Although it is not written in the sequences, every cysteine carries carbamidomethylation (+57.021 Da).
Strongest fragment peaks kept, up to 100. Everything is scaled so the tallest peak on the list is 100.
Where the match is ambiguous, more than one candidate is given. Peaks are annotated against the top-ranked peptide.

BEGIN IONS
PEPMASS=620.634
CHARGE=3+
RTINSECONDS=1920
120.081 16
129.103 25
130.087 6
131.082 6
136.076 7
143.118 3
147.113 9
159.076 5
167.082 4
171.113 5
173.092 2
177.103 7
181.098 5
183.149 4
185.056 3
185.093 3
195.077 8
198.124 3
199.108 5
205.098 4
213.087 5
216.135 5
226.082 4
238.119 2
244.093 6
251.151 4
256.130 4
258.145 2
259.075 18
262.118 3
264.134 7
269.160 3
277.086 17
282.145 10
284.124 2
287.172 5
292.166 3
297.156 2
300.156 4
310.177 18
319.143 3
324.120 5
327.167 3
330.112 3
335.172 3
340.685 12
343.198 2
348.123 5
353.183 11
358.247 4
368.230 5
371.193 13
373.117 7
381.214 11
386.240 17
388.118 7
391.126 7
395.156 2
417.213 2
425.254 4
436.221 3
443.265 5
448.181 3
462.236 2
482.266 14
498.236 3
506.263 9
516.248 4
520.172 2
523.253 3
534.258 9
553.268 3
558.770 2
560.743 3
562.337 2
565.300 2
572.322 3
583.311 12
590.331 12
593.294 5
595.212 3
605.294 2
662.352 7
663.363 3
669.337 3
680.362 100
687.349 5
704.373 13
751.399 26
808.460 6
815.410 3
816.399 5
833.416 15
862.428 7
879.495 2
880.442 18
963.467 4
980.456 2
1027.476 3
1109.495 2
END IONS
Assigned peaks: 147.113 [y1 +K] | 310.177 [y2 +Y] | 381.214 [y3 +A] | 482.266 [y4 +T] | 583.311 [y5 +T] | 680.362 [y6 +P] | 340.685 [y6(2+)] | 751.399 [y7 +A] | 880.442 [y8 +E] | 1027.476 [y9 +M[Oxidation]] | 216.135 [b2 +KS] | 287.172 [b3 +A] | 386.240 [b4 +V] | 443.265 [b5 +G] | 590.331 [b6 +F] | 704.373 [b7 +N] | 833.416 [b8 +E] | 417.213 [b8(2+)] | 980.456 [b9 +M[Oxidation]] | 1109.495 [b10 +E] | 129.103 [y1-H2O] | 130.087 [y1-NH3] | 292.166 [y2-H2O] | 565.300 [y5-H2O] | 662.352 [y6-H2O] | 862.428 [y8-H2O] | 198.124 [b2-H2O] | 199.108 [b2-NH3] | 269.160 [b3-H2O] | 368.230 [b4-H2O] | 425.254 [b5-H2O] | 572.322 [b6-H2O] | 687.349 [b7-NH3] | 815.410 [b8-H2O] | 358.247 [a4] | 562.337 [a6] | 131.082 [int(SA-CO)] | 143.118 [int(AV-CO)] | 159.076 [int(SA)] | 171.113 [int(AV)] | 173.092 [int(TA)] | 177.103 [int(GF-CO)] | 205.098 [int(GF)] | 226.082 [int(NE-H2O)] | 244.093 [int(NE)] | 258.145 [int(SAV)] | 259.075 [int(EM[Oxidation]-H2O)] | 262.118 [int(FN)] | 277.086 [int(EM[Oxidation])] | 282.145 [int(PTT-H2O)] | 300.156 [int(PTT)] | 319.143 [int(GFN)] | 330.112 [int(M[Oxidation]EA-H2O)] | 348.123 [int(M[Oxidation]EA)] | 371.193 [int(APTT)] | 373.117 [int(NEM[Oxidation]-H2O)] | 391.126 [int(NEM[Oxidation])] | 448.181 [int(GFNE)] | 520.172 [int(NEM[Oxidation]E)] | 534.258 [int(PTTAY)] | 120.081 [imm(F)] | 136.076 [imm(Y)]
Likeliest peptide: KSAVGFNEM[Oxidation]EAPTTAYK
Certainty: 99%
Competing matches: none
Modified residues: oxidation on M9; Molecular formula: C81H126N20O28S; Theoretical neutral mass: 1858.8771 Da; Share of listed intensity explained: 79%; Bond coverage: 15 of 16; Source protein: Hematopoietic lineage cell-specific protein (HCLS1, P14317); Taxon: Homo sapiens

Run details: In terms of species, the sample is from Homo sapiens. The technique used to fragment the peptides was HCD.